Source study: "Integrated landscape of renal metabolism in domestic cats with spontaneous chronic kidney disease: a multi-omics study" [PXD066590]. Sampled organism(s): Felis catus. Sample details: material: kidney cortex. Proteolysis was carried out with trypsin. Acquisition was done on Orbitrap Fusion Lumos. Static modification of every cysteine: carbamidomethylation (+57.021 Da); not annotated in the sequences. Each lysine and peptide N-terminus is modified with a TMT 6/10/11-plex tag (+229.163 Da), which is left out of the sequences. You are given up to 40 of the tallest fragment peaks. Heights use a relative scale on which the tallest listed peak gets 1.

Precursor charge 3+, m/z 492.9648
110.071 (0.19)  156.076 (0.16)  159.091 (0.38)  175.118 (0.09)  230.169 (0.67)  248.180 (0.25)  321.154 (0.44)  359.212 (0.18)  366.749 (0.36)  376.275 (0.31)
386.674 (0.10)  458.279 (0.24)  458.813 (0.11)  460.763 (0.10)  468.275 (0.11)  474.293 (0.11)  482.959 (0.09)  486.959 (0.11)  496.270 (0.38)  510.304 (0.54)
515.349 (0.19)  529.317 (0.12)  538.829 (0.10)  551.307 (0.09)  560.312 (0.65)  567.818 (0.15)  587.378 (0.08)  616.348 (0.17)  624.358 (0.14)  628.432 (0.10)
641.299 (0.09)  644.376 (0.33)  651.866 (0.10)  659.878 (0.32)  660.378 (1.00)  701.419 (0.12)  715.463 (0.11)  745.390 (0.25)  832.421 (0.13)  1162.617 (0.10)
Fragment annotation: intact tag at 230.17, y4 2+ at 366.75, y1 at 376.28, b2 at 458.28, p-H2O 3+ at 486.96, y7 2+ at 510.30, y2-NH3 at 515.35, b3 at 529.32, b8 2+ at 551.31, y8 2+ at 567.82, b4 at 616.35, y3-NH3 at 628.43, y4-NH3 at 715.46, b5 at 745.39, b6 at 832.42
Leading candidate: LDASESLRK - 99%
Theoretical neutral mass: 1475.8713 Da | Bonds covered: 7 of 8 | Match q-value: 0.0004 | Order taken from the database: L7-R8